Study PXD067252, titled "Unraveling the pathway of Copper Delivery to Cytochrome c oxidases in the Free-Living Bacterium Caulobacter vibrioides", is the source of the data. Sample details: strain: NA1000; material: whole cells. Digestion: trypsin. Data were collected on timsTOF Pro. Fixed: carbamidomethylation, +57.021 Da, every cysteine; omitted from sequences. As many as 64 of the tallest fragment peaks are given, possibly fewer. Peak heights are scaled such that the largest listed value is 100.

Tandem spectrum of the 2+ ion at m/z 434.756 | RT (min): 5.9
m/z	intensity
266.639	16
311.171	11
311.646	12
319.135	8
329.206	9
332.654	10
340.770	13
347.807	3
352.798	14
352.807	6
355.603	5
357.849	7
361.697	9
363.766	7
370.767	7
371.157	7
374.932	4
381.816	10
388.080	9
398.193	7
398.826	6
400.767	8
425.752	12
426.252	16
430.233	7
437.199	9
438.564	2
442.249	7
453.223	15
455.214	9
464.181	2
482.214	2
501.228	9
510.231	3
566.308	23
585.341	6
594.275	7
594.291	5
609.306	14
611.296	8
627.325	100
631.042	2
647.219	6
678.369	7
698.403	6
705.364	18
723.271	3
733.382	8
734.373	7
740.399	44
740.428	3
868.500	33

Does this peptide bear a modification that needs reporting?
None.

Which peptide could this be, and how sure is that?
KLGQSAHK - fairly confident

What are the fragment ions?
b7++ 361.697, precursor-H2O++ 425.752, y4 442.249, b6 585.341, y6-H2O 609.306, y6 627.325, b7-NH3 705.364, y7 740.399, precursor 868.500

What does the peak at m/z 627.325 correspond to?
m/z 627.325 is y6: the last 6 residues (GQSAHK), charge 1+.